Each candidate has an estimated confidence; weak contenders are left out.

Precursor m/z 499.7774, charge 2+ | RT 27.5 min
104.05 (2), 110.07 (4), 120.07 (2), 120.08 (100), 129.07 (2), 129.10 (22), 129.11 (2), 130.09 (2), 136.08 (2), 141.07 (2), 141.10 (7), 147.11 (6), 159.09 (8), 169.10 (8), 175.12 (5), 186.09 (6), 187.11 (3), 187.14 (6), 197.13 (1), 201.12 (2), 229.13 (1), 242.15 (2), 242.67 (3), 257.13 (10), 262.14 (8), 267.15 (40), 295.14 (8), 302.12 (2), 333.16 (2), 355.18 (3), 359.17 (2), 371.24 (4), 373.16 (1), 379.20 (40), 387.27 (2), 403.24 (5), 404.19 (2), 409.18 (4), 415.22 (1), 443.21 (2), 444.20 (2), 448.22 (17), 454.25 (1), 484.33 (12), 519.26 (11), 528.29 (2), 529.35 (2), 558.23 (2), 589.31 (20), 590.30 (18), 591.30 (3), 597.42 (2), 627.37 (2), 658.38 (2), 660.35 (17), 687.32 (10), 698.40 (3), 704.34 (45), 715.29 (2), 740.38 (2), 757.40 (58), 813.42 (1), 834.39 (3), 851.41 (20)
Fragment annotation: 175.12 y1+ +R; 403.24 y3+ +VE; 589.31 y4+ +W; 660.35 y5+ +A; 757.40 y6+ +P; 379.20 y6++; 129.07 b2+ +AG; 242.15 b3+ +I; 740.38 y6-NH3+; 355.18 PAW internal; 454.25 PAWV internal; 129.11 Imm-R; 159.09 Imm-W
Putative peptide: AGIPAWVER
Probability correct: 0.99
Monoisotopic mass: 997.5345 Da
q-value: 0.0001
Protein's organism: Nitratidesulfovibrio vulgaris
Order taken from the database: A1-G2, V7-E8

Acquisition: The study covers Nitratidesulfovibrio vulgaris str. Hildenborough and Methanococcus maripaludis S2. Sample conditions: material: whole cells; medium: CCMA medium, anaerobic, 37 °C; time: stationary phase. Proteins were proteolysed with trypsin. Instrument: Orbitrap Exploris 480; fragmentation: HCD.